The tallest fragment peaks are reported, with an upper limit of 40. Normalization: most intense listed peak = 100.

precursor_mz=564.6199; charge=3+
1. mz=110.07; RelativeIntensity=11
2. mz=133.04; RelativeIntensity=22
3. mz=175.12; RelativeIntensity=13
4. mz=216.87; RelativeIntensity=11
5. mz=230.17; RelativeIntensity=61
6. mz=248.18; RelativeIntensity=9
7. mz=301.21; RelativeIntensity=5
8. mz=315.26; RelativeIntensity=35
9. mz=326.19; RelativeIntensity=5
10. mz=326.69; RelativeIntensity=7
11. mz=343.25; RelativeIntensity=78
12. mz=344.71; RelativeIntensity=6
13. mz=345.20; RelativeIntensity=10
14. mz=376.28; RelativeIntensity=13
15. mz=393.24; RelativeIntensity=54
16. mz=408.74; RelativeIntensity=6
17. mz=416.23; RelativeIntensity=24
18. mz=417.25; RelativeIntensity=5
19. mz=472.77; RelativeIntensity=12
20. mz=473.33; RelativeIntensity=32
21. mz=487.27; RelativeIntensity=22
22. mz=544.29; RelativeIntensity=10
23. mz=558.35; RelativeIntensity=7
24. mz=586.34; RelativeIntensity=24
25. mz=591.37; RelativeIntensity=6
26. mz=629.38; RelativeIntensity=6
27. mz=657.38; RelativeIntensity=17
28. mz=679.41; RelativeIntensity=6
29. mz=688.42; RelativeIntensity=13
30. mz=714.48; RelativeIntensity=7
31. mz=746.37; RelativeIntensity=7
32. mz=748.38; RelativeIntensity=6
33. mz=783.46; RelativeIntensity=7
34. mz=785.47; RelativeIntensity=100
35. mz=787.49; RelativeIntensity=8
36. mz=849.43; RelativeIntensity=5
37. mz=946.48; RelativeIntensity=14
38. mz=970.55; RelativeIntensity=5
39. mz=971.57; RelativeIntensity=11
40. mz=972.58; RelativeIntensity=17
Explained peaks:
- 175.12: y1+ +R
- 748.38: y6+
- 849.43: y7+ +T
- 946.48: y8+ +P
- 416.23: b2+ +(tmt)-GE
- 487.27: b3+ +A
- 586.34: b4+ +V
- 746.37: b5+ +C(cam)
- 558.35: a4+
- 133.04: imm. C(cam)
- 230.17: tag ion
Putative peptide: (tmt)-GEAVC(cam)PTC(cam)NVVTR
Estimated confidence: 99%
Mods: a TMT 6/10/11-plex tag on the N-terminus, carbamidomethylation on C5 and carbamidomethylation on C8 | Elemental formula: C66[13C]4H119N20[15N]O23S2 | Theoretical neutral mass: 1690.8334 Da | Share of listed intensity explained: 29% | Bonds covered: 7 of 12 | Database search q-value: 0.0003 | Order not shown by the fragments: G1-E2, C8-T12

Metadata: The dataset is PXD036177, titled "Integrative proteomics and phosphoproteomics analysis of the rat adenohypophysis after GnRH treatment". Sampled organism(s): Rattus norvegicus. Recorded for this sample: material: adenohypophysis; multiplexed conditions: negative control and GnRH (gonadorelin) treated. The sample was digested using trypsin. Instrument used: Q Exactive HF. Fragmentation used: HCD.